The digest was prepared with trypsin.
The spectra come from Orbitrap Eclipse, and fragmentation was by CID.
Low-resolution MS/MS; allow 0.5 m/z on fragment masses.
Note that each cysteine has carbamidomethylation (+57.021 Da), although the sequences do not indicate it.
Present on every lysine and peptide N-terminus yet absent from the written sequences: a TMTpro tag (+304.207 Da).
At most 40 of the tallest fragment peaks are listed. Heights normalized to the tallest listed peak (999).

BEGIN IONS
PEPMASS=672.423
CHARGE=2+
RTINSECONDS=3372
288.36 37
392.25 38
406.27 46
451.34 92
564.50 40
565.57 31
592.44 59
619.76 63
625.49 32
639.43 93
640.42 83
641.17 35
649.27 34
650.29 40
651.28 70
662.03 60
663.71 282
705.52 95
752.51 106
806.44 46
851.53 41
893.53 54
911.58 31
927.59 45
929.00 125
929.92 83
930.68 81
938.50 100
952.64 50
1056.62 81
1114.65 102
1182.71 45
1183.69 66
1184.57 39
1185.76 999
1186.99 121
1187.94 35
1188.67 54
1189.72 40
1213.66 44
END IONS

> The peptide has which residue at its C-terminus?
Residue: lysine (K).

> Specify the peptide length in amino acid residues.
The peptide has 7 residues.

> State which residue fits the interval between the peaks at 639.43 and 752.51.
For a gap of 113.08, the match is leucine or isoleucine (L/I), with residue mass 113.08.

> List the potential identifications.
STVLTSK 0.98

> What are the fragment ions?
451.34 y1, 639.43 y3, 752.51 y4, 851.53 y5, 952.64 y6, 392.25 b1, 592.44 b3, 705.52 b4, 806.44 b5, 893.53 b6, 564.50 a3, 663.71 p-H2O 2+

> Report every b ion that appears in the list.
b1, b3, b4, b5 and b6.